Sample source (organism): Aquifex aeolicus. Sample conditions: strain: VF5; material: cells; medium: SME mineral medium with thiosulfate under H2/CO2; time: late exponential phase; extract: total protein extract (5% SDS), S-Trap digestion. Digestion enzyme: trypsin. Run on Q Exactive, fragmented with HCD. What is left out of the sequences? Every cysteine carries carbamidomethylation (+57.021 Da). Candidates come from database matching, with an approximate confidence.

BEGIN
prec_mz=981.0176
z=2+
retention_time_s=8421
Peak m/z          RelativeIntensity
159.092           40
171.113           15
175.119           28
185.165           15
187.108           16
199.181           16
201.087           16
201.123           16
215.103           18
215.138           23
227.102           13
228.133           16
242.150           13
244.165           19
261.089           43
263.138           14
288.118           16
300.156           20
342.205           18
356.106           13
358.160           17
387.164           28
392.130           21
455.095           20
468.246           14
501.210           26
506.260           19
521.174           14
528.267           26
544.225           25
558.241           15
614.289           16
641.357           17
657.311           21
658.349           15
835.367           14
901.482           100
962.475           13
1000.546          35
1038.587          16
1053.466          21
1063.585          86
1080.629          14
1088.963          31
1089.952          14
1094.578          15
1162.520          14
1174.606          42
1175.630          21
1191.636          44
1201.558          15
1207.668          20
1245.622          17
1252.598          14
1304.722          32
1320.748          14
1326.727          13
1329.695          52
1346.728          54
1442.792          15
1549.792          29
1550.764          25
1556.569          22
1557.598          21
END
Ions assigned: 171.11 b2; 244.17 y2; 300.16 b3; 358.16 EDL internal; 506.26 y4; 544.23 b5; 657.31 b6; 1063.59 y9; 1174.61 y10-NH3; 1191.64 y10; 1304.72 y11
Best candidate: VAEEDLIQPTFVIDFPK - 99%
Formula: C92H141N19O28 | Theoretical neutral mass: 1960.0193 Da | Precursor mass error: +0.7 ppm | Share of listed intensity explained: 23% | Bonds covered: 8 of 16 | Source protein: Lysine--tRNA ligase (lysS, O67258) | Protein positions: 465-481 | Taxon: Aquifex aeolicus | Precursor neutral mass: 1960.021 Da | Order not fixed by the main ion series: V1-A2, E4-D5, P9-I13, D14-F15, P16-K17
Apparently also in the isolation window: MEMELSEIVPQELWTK [z=2] - 261.09 b2; 392.13 b3; 521.17 b4; 901.48 y7; 1000.55 y8; 1442.79 y12